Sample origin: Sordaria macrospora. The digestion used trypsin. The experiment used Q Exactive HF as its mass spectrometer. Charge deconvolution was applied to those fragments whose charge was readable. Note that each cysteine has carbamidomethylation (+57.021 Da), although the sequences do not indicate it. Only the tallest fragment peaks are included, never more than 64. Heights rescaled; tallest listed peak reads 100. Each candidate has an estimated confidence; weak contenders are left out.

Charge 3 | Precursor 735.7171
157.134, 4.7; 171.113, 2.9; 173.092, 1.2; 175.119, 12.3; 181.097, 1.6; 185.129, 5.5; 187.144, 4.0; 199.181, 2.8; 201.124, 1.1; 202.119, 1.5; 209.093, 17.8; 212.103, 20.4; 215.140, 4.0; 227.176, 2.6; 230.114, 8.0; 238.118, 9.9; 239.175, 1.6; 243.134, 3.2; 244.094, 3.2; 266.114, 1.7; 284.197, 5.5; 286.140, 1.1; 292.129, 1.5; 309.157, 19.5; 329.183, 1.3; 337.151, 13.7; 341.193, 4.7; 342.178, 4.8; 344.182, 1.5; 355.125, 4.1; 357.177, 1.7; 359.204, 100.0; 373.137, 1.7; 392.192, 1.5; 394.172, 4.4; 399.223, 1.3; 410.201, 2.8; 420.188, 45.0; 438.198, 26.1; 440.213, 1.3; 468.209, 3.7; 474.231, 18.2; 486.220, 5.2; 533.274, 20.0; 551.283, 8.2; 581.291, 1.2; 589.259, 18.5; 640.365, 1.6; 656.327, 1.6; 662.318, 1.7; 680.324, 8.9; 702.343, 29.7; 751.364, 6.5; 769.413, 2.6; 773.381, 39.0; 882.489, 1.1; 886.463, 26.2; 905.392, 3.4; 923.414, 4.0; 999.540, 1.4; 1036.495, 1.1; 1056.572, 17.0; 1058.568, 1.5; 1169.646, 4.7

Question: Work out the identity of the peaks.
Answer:
157.134,internal LA-28
171.113,internal LG
173.092,internal AT
175.119,y1
181.097,a2
185.129,internal LA
187.144,internal TL-28
199.181,internal IL-28
209.093,b2
212.103,internal GAT-18
215.140,internal TL
227.176,internal IL
230.114,internal GAT
238.118,a3
243.134,internal LE
244.094,internal AGD
266.114,b3
284.197,internal ILG
286.140,internal GDI
309.157,a4
337.151,b4
341.193,y3-18
342.178,y3-17
344.182,internal TLE
357.177,internal AGDI
359.204,y3
373.137,internal EAGD
399.223,internal GDIL
410.201,a5
420.188,b5-18
438.198,b5
474.231,y4
533.274,b6-18
551.283,b6
589.259,y5
662.318,b7-18
680.324,b7
702.343,y6
751.364,b8
773.381,y7
886.463,y8
923.414,b10
999.540,y9
1036.495,b11
1056.572,y10
1169.646,y11

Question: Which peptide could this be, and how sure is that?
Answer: (-17.03)-QPGATLEAGDILGILALDDPSR (high)

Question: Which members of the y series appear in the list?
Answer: y1, y3, y4, y5, y6, y7, y8, y9, y10 and y11.

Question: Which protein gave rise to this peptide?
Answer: Biotin carboxylase (SMACR_09567, A0A8S8ZG96), residues 745 to 766.

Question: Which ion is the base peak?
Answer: Ion: y3. m/z: 359.204. Corresponds to the last 3 residues (PSR), charge 1+.